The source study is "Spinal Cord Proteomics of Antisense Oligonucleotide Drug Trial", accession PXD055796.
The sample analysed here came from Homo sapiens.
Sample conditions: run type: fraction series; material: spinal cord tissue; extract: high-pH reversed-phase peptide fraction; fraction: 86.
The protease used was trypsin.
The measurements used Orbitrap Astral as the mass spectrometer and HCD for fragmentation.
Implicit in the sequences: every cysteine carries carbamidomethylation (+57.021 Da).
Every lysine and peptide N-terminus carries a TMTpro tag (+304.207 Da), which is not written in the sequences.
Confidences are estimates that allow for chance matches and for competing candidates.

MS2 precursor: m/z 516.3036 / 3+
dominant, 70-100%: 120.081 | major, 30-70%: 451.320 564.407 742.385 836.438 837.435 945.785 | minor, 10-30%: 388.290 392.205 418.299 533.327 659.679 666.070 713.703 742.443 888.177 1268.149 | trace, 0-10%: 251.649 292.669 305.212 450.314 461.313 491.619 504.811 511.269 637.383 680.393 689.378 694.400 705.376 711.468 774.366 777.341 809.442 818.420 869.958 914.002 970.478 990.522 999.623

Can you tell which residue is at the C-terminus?
Lysine (K)

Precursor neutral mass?
Computed: 1545.889 Da. Method: (m/z − 1.00728) × 3.

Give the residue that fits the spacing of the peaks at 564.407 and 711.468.
They sit 147.061 apart, and that matches phenylalanine (F) (residue mass 147.068).

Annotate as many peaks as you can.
{"y1": 451.320, "y2": 564.407, "y3": 711.468, "b1": 418.299, "b2": 533.327, "b5": 836.438, "b4-H2O": 689.378, "b5-H2O": 818.420, "imm F": 120.081}

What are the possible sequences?
LDSSEFLK (prob. 98%)

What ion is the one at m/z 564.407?
m/z 564.407: y2, the last 2 residues (LK), charge 1+.

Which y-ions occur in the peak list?
y1, y2 and y3.